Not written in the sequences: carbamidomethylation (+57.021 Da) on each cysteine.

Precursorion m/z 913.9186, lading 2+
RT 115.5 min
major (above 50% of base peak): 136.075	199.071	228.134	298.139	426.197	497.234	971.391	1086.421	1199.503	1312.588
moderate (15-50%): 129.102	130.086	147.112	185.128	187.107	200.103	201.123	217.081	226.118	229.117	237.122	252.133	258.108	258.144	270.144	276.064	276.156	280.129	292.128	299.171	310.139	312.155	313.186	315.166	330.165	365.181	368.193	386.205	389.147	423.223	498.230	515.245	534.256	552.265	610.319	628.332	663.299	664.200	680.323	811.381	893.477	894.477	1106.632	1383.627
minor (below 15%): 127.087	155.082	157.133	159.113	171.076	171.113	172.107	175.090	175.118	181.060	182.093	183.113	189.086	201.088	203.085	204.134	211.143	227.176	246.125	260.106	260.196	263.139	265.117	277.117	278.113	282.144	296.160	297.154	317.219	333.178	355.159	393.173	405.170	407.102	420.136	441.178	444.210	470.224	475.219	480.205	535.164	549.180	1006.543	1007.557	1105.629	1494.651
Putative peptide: ESVQALIDCMQEFEK (confidence 99%)
Chemical formula: C77H123N19O28S2
Matched intensity: 62%
Bonds covered: 11 of 14
Measured neutral mass: 1825.823 Da
Order not fixed by the main ion series: E1-S2, V3-Q4, C9-M10
Explained peaks: 129.102 is y1-H2O+; 130.086 is y1-NH3+; 147.112 is y1+; 157.133 is AL-CO internal; 159.113 is SV-CO internal; 172.107 is QA-CO internal; 185.128 is AL internal; 187.107 is SV internal; 189.086 is a2+; 199.071 is b2-H2O+; 200.103 is QA internal; 217.081 is b2+; 227.176 is LI internal; 228.134 is VQ internal; 258.108 is QE internal; 258.144 is y2-H2O+; 260.106 is MQ internal; 276.064 is DC internal; 276.156 is y2+; 277.117 is EF internal; 297.154 is SVQ-H2O internal; 298.139 is b3-H2O+; 299.171 is VQA internal; 313.186 is QAL internal; 315.166 is SVQ internal; 386.205 is SVQA internal; 389.147 is IDC internal; 407.102 is DCM internal; 420.136 is CMQ internal; 423.223 is y3+; 426.197 is b4-H2O+; 444.210 is b4+; 497.234 is b5-H2O+; 515.245 is b5+; 534.256 is y4-H2O+; 535.164 is DCMQ internal; 549.180 is CMQE internal; 552.265 is y4+; 610.319 is b6-H2O+; 628.332 is b6+; 663.299 is y5-NH3+; 680.323 is y5+; 971.391 is y7+; 1086.421 is y8+; 1199.503 is y9+; 1312.588 is y10+; 1383.627 is y11+; 1494.651 is y12-NH3+
Apparently also in the isolation window: DLTYQVVLGEYNLAVK (2+), giving 229.117 is b2+; 317.219 is y3+; 330.165 is b3+; 893.477 is y8+; 1105.629 is y10+

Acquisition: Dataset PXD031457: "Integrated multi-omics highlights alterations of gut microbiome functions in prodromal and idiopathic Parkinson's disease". Recorded for this sample: organism: human gut metagenome; material: feces. Digestion enzyme: trypsin. The spectra were recorded on Q Exactive HF.